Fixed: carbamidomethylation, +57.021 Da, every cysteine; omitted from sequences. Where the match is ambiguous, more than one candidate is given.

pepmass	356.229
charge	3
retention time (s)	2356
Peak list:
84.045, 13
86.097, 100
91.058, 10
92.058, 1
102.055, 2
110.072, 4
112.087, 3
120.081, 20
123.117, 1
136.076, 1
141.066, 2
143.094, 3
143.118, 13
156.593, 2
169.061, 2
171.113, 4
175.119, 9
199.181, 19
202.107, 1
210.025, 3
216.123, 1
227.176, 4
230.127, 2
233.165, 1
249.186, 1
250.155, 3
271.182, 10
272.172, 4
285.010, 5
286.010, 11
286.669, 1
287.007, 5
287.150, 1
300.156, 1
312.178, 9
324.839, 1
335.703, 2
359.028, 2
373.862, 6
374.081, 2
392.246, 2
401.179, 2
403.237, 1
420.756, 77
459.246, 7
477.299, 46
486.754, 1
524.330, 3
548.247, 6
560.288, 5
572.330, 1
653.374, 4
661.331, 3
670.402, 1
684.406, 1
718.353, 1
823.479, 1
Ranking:
  LLGLELRPR [0.99]
Mods: none | Chemical formula: C48H87N15O12 | Protein match: Uncharacterized protein (H16_A1355, Q0KBX8) | Peptide ends: one end was not made by the enzyme | Stretches of unproven order: L6-R7
Peak annotations:
- 175.119: y1+
- 272.172: y2+
- 271.182: y4++
- 670.402: y5+
- 335.703: y5++
- 392.246: y6++
- 420.756: y7++
- 477.299: y8++
- 227.176: b2+
- 524.330: y4-NH3+
- 653.374: y5-NH3+
- 823.479: y7-NH3+
- 199.181: a2+
- 143.118: internal-LG-CO
- 171.113: internal-LG
- 300.156: internal-GLE
- 84.045: Imm-E-H2O
- 86.097: Imm-L/I
- 102.055: Imm-E
- 112.087: Imm-R-NH3

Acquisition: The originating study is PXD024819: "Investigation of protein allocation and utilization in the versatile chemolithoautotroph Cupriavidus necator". The sample originates from Cupriavidus necator H16. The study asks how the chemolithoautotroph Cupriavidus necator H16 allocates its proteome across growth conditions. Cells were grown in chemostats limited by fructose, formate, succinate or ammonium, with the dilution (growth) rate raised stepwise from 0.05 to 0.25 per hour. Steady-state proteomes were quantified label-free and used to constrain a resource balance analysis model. Recorded for this sample: strain: H16 (DSM 428); genome: GCA_000009285.2; material: whole cells; setting: chemostat steady state; medium: minimal medium, ammonium limitation (fructose carbon source); dilution rate: 0.25 per hour. Proteolytic enzyme: trypsin. MS instrument: Q Exactive HF | fragmentation: HCD.